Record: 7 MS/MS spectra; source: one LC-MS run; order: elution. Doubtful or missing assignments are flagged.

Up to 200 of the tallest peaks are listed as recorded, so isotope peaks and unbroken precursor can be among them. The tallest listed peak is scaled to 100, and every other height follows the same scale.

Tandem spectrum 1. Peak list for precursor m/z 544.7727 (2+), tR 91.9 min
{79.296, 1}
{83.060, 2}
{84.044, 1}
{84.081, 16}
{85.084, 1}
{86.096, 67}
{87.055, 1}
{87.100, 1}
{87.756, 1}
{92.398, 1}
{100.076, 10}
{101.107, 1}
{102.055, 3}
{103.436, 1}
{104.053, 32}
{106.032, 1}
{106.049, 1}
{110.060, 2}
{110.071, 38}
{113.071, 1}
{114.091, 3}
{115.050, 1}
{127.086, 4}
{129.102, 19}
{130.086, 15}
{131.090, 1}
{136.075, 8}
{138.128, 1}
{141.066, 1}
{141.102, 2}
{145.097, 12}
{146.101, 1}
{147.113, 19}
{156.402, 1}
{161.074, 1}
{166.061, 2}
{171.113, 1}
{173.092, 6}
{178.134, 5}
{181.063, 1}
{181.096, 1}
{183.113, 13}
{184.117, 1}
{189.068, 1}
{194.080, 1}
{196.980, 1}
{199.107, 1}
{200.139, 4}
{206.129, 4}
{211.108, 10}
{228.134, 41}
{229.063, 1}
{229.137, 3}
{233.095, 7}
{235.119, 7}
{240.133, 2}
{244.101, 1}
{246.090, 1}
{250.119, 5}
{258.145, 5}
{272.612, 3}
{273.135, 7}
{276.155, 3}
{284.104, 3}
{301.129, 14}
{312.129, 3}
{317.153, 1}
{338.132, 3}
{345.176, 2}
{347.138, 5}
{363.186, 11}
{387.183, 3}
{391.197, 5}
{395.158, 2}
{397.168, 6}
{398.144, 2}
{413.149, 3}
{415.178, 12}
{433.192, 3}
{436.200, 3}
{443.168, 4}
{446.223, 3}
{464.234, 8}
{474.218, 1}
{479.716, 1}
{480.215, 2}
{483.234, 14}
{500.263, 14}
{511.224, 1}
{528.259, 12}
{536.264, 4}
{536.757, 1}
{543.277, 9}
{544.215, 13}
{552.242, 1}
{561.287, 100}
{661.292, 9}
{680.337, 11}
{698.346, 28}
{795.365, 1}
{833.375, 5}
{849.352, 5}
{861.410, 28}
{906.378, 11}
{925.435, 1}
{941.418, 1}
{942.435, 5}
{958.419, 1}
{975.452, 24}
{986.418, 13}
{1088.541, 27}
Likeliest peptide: LNYHPTSEK
Estimated confidence: likely, 75%
Measured neutral mass: 1087.531 Da
Identified fragments: 84.044 immonium E-H2O, 84.081 immonium K-NH3, 85.084 immonium K-NH3 iso1, 86.096 immonium L/I, 87.055 immonium N, 87.100 immonium L/I iso1, 101.107 immonium K, 102.055 immonium E, 110.071 immonium H, 129.102 y1-H2O, 130.086 y1-NH3, 131.090 y1-NH3 iso1, 136.075 immonium Y, 147.113 y1, 171.113 internal PT-CO, 181.096 internal PT-H2O, 199.107 internal PT, 200.139 a2, 211.108 b2-NH3, 228.134 b2, 229.137 b2 iso1, 235.119 internal HP, 258.145 y2-H2O, 273.135 internal YH-CO, 276.155 y2, 301.129 internal YH, 345.176 y3-H2O, 363.186 y3, 391.197 b3, 446.223 y4-H2O, 464.234 y4, 479.716 y8-NH3++, 500.263 a4, 511.224 b4-NH3, 528.259 b4, 536.264 precursor-NH3++, 561.287 y5, 680.337 y6-H2O, 698.346 y6, 861.410 y7, 942.435 b8, 958.419 y8-NH3, 975.452 y8, 1088.541 precursor

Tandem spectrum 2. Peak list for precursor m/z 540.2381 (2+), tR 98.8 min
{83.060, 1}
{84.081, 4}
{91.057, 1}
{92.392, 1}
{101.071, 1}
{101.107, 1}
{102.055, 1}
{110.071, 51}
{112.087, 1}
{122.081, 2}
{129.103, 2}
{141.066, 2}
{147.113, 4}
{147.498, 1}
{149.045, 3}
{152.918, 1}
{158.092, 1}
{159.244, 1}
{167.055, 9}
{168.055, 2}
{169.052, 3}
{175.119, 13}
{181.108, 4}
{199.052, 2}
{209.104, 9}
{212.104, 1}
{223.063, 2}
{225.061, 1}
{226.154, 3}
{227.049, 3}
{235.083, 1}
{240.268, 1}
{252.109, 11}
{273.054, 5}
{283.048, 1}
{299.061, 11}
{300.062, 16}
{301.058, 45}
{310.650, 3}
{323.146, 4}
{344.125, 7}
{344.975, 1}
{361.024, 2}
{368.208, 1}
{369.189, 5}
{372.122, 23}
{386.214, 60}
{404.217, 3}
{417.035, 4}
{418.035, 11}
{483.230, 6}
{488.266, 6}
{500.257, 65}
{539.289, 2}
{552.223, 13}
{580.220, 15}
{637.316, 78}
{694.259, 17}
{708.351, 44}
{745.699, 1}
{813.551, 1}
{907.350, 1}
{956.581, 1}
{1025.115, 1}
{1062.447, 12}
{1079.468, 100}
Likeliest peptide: C(pyrocam)EVAHNPNR
Estimated confidence: likely, 75%
Measured neutral mass: 1078.462 Da
Identified fragments: 102.055 immonium E, 110.071 immonium H, 112.087 immonium R-NH3, 158.092 y1-NH3, 175.119 y1, 181.108 internal AH-CO, 209.104 internal AH, 212.104 internal NP, 252.109 internal HN, 273.054 b2, 310.650 y5-NH3++, 323.146 internal AHN, 344.125 a3, 369.189 y3-NH3, 372.122 b3, 386.214 y3, 404.217 y7++, 483.230 y4-NH3, 500.257 y4, 552.223 a5, 580.220 b5, 637.316 y5, 694.259 b6, 708.351 y6, 1079.468 precursor

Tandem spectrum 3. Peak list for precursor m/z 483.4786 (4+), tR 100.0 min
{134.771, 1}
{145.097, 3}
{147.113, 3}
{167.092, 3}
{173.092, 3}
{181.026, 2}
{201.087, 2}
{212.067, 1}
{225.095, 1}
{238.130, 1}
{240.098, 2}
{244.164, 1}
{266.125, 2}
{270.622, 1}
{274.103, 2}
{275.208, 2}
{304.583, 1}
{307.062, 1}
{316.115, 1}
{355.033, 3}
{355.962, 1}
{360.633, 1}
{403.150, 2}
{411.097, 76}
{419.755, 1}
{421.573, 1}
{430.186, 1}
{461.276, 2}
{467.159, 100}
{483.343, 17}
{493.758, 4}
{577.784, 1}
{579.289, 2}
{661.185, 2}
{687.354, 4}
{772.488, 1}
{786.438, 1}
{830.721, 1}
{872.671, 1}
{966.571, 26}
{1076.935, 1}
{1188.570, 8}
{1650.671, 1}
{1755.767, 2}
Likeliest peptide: TAEQQNASDAEVSH(cam)MKK
Estimated confidence: unlikely, 35%
Measured neutral mass: 1929.885 Da
Identified fragments: 145.097 a2, 147.113 y1, 173.092 b2, 275.208 y2, 493.758 y8++, 1188.570 y10

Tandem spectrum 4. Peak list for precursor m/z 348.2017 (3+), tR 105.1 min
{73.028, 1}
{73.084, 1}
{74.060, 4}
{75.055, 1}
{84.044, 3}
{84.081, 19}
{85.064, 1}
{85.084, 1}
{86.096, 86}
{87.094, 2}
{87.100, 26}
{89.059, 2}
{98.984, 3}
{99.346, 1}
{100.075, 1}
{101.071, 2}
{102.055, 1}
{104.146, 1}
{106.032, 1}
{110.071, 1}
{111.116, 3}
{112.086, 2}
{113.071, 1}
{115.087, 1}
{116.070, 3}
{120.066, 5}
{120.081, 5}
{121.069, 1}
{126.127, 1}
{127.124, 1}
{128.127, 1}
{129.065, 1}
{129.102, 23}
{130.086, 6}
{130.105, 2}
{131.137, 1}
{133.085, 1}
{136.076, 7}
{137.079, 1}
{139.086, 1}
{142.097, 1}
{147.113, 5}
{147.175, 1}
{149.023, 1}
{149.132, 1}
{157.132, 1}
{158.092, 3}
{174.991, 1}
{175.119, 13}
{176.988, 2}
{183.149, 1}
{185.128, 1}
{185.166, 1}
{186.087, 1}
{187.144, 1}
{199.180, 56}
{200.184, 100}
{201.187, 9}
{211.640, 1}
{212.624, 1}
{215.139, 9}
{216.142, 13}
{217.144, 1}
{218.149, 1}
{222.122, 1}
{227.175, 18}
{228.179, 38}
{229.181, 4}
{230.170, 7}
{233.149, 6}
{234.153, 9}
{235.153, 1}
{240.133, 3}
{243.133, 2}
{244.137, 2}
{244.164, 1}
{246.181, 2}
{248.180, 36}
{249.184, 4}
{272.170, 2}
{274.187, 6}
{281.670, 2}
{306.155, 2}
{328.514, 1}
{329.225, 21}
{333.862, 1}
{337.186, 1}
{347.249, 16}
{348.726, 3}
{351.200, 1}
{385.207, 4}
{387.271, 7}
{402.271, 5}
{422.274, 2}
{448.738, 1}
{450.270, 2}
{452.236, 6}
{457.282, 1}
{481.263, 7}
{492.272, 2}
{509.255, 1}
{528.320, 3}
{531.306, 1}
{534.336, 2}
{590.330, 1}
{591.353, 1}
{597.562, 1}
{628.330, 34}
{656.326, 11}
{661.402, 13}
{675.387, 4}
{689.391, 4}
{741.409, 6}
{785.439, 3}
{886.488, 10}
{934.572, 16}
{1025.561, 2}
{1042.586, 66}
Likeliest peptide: RTH(cam)GFLVR
Estimated confidence: likely, 75%
Measured neutral mass: 1041.583 Da
Identified fragments: 74.060 immonium T, 86.096 immonium L/I, 110.071 immonium H, 112.086 immonium R-NH3, 120.081 immonium F, 158.092 y1-NH3, 175.119 y1, 274.187 y2, 385.207 b6++, 387.271 y3, 452.236 b3, 481.263 a4, 509.255 b4, 534.336 y4, 628.330 a5, 656.326 b5, 785.439 y6, 886.488 y7, 1042.586 precursor

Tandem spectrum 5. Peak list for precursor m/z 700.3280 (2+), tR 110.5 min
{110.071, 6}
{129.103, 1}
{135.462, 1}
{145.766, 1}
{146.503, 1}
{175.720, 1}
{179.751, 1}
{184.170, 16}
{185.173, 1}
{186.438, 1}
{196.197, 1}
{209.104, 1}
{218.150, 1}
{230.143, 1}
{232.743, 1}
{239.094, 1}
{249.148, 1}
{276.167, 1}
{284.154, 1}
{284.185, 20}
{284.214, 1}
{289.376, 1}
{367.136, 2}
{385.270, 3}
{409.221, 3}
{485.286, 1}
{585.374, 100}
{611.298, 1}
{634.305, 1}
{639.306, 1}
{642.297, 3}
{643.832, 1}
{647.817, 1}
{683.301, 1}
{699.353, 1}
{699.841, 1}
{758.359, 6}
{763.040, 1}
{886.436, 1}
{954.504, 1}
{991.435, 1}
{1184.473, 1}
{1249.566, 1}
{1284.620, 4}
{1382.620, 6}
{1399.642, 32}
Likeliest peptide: DGH(cam)FKPHDFSR
Estimated confidence: unlikely, 35%
Measured neutral mass: 1398.641 Da
Identified fragments: 110.071 immonium H, 367.136 b3, 409.221 y3, 634.305 y10-NH3++, 642.297 b5, 758.359 y6, 991.435 b8, 1284.620 y10, 1399.642 precursor

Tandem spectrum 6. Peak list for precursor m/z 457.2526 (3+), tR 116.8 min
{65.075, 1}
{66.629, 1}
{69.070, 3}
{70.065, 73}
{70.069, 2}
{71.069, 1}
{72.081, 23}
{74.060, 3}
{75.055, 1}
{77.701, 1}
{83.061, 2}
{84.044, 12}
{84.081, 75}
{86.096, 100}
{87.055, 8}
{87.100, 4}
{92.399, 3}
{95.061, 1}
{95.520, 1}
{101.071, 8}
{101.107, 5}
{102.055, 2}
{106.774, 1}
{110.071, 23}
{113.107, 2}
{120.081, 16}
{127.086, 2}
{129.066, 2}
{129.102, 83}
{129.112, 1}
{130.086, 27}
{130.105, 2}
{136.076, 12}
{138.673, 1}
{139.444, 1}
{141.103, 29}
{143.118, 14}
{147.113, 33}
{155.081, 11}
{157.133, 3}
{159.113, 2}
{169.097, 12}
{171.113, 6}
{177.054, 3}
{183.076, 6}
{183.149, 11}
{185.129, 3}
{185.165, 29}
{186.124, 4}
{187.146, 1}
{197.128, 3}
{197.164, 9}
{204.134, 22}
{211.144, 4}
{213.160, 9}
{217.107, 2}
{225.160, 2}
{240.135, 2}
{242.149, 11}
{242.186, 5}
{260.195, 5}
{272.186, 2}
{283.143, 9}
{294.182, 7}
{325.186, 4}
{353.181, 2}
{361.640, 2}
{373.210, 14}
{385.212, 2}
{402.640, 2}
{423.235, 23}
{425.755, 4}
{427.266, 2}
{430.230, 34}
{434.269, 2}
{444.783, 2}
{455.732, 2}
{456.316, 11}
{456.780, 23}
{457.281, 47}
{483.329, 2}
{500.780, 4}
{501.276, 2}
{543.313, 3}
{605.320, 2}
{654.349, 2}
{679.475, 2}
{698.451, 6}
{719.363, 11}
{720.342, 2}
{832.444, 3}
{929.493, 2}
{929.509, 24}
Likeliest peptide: QAGLAPLNSK(cam)GEK
Estimated confidence: possible, 55%
Other candidates: QAGLAPLNSKGE(cam)K - unlikely, 15%
Localization is not certain.
Measured neutral mass: 1368.736 Da
Identified fragments (best match): 70.065 immonium P, 71.069 immonium P iso1, 74.060 y1++, 84.044 immonium E-H2O, 84.081 immonium K-NH3, 86.096 immonium L/I, 87.055 immonium N, 87.100 immonium L/I iso1, 101.071 a1, 101.107 immonium K, 102.055 immonium E, 129.102 y1-H2O, 130.086 y1-NH3, 130.105 y1-H2O iso1, 147.113 y1, 183.076 b2-NH3, 242.149 internal AGL, 325.186 internal PLN, 353.181 b4-NH3, 423.235 b5-H2O, 500.780 y9++, 501.276 y4-NH3, 605.320 y5, 719.363 y6, 832.444 y7, 929.509 y8

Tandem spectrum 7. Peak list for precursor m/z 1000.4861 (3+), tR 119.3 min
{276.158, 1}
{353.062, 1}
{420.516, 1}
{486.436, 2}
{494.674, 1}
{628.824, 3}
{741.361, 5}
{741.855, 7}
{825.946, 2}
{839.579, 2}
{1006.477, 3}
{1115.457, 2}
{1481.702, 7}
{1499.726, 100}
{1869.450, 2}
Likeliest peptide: unknown
Measured neutral mass: 2998.436 Da

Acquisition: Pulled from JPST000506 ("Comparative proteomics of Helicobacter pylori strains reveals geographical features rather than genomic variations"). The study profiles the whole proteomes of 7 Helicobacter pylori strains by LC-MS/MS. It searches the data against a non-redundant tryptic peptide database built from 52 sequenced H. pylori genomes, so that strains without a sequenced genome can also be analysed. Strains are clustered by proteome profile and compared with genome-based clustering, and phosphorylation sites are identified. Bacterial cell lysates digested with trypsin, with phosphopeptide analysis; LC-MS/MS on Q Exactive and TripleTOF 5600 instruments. The sample: organism: Helicobacter pylori. The proteins underwent trypsin digestion.